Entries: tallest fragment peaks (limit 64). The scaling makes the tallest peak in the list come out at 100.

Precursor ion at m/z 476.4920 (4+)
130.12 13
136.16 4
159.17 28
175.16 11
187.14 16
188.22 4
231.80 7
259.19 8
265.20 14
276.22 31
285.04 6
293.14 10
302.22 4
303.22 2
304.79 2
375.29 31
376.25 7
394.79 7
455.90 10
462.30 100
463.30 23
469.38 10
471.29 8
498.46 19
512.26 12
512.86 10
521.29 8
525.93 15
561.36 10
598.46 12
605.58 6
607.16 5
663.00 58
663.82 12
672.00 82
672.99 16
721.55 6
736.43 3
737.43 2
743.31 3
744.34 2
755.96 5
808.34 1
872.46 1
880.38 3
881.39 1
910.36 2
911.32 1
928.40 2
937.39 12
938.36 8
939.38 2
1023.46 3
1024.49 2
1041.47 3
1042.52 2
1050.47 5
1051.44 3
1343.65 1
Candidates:
1) EYIGHRDGIWDVSVTR	near certain, 99%
Modifications: none
Precursor error: +0.3 ppm
Explained intensity: 64%
Bonds covered: 8 of 15
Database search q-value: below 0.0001
Protein match: WD repeat-containing protein 37 (Wdr37, Q8CBE3)
Residues: 151-166
Organism: Mus musculus
Matched peaks: 136.16 imm Y; 159.17 imm W; 175.16 y1; 231.80 y4++; 259.19 y2-NH3; 265.20 a2; 276.22 y2; 293.14 b2; 375.29 y3; 376.25 y3 M+1; 455.90 b8-H2O++; 462.30 y4; 512.26 b9-H2O++; 521.29 b9++; 561.36 y5; 663.00 b11-H2O++; 672.00 b11++; 755.96 b13-H2O++; 928.40 b8; 1023.46 b9-H2O; 1041.47 b9; 1042.52 b9 M+1

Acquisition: The material is from Mus musculus. Brain subcellular fractionation gave CHAPS-solubilised synaptic membranes; co-IP used anti-CTNND2 or IgG cross-linked to protein G magnetic beads; on-bead trypsin/LysC digestion; C18 StageTip desalting; LC-MS/MS on an Orbitrap Fusion. Experimental condition: strain: Swiss; material: brain synaptic membrane fraction; time: postnatal day 15. Proteins were digested with trypsin. MS2 spectra: HCD, acquired on Orbitrap Fusion. The fragment scans are low resolution (about ±0.5 m/z).